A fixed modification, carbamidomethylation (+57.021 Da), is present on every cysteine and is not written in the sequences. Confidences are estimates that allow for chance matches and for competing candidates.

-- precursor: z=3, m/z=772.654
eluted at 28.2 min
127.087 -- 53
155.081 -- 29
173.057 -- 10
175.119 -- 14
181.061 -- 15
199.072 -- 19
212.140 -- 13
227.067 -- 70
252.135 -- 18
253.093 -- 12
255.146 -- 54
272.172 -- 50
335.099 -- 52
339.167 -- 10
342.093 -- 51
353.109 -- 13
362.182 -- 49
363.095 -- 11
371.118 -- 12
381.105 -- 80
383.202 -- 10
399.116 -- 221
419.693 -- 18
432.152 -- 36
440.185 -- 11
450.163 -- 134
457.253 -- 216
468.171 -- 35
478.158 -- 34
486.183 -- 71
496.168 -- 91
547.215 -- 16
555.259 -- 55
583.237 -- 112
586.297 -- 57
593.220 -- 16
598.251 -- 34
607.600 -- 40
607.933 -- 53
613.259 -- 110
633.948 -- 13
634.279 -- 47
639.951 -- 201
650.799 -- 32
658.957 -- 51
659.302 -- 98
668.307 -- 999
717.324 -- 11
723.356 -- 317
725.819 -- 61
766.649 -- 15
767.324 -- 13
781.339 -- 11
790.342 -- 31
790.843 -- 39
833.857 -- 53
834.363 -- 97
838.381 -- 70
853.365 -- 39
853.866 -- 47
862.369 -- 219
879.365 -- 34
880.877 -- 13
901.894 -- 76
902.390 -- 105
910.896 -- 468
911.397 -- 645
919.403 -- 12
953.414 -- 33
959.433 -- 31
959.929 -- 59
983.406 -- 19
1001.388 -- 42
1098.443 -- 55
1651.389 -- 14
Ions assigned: 175.119 is y1, 272.172 is y2, 457.253 is y4, 586.297 is y5, 723.356 is y6, 362.182 is y6^2+, 838.381 is y7, 419.693 is y7^2+, 953.414 is y8, 555.259 is y9^2+, 668.307 is y11^2+, 725.819 is y12^2+, 790.342 is y13^2+, 833.857 is y14^2+, 862.369 is y15^2+, 910.896 is y16^2+, 658.957 is y18^3+, 227.067 is b2, 342.093 is b3, 399.116 is b4, 496.168 is b5, 593.220 is b6, 255.146 is y2-NH3, 383.202 is y3-NH3, 659.302 is y11-H2O^2+, 781.339 is y13-H2O^2+, 853.365 is y15-H2O^2+, 901.894 is y16-H2O^2+, 902.390 is y16-NH3^2+, 381.105 is b4-H2O, 478.158 is b5-H2O, 199.072 is a2, 371.118 is a4, 468.171 is a5, 766.649 is precursor-H2O^3+, 127.087 is GP-CO internal, 155.081 is GP internal, 173.057 is DG internal, 252.135 is GPP internal, 253.093 is DH internal, 339.167 is PPGS internal, 486.183 is PGSED internal, 583.237 is PPGSED internal, 613.259 is PERDD internal, 790.843 is y13^2+ isotope, 834.363 is y14^2+ isotope, 853.866 is y15-H2O^2+ isotope, 911.397 is y16^2+ isotope
Candidates, best first:
  (-17.03)-QDDGPPGSEDPERDDHEGQPR | 99%
Modified residues: cyclisation to pyroglutamate on the N-terminus
Chemical formula: C92H134N30O41
Calculated mass: 2314.9323 Da
Matched intensity: 83%
Source protein: Neurexophilin-3 (NXPH3, O95157)
Residues the ladder does not order: Q1-D2, P11-E12, G18-Q19

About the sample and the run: Organism(s): Homo sapiens. Ions fragmented via HCD.